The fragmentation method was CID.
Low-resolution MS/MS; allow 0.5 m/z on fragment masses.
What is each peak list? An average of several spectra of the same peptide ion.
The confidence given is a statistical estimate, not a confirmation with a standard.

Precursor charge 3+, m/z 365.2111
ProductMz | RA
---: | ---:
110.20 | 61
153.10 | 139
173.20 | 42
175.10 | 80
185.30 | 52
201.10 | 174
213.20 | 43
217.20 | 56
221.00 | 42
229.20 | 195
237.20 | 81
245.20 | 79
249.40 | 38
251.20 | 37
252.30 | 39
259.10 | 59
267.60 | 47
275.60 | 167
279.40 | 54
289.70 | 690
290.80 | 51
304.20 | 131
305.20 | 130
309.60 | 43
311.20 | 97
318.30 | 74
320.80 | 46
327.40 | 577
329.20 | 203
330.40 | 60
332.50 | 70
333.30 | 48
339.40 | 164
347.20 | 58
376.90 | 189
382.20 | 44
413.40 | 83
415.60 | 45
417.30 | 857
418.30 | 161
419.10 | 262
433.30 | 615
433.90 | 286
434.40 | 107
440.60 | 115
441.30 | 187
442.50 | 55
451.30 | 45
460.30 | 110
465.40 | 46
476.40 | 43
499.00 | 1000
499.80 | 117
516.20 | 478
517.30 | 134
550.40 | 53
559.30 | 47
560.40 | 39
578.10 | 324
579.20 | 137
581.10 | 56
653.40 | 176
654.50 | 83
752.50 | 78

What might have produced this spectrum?
PMIVHVLER, probability 99%

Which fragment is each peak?
H immonium	110.20
y1	175.10
a2	201.10
b2	229.20
b5(2+)	289.70
y2	304.20
y5(2+)	327.40
b6(2+)	339.40
y6(2+)	376.90
y3	417.30
y3 iso1	418.30
y7(2+)	433.30
b4	441.30
b8(2+)	460.30
y8(2+)	499.00
y4	516.20
y4 iso1	517.30
y5	653.40
y5 iso1	654.50
y6	752.50